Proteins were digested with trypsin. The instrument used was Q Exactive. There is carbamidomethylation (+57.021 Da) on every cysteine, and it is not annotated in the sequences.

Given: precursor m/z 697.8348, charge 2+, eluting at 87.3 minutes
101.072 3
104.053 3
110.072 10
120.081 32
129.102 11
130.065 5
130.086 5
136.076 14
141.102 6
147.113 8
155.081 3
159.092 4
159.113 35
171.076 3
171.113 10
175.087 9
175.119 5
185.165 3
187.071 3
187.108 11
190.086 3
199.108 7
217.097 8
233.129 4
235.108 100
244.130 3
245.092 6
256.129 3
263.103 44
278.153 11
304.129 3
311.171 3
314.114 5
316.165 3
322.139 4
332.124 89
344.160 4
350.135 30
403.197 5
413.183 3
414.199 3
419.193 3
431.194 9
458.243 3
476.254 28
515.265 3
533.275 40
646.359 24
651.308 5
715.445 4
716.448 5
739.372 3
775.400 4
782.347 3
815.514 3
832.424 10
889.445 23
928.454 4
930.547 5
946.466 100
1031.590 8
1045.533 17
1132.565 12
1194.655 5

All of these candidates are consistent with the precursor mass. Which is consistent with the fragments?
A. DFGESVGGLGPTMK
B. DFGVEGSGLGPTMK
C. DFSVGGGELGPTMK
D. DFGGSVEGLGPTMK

Choice C (DFSVGGGELGPTMK).

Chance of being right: 0.99
Assignments: y1 147.113, y2 278.153, y4 476.254, y5 533.275, y6 646.359, y7 775.400, y8 832.424, y9 889.445, y10 946.466, y11 1045.533, y12 1132.565, b2 263.103, b3 350.135, y1-H2O 129.102, y1-NH3 130.086, y4-H2O 458.243, y5-H2O 515.265, y10-H2O 928.454, b2-H2O 245.092, b3-H2O 332.124, b4-H2O 431.194, a2 235.108, a3 322.139, int. GP 155.081, int. SV-CO 159.113, int. LG 171.113, int. GE 187.071, int. SV 187.108, int. PT 199.108, int. SVG 244.130, int. GPT 256.129, Imm-M 104.053, Imm-F 120.081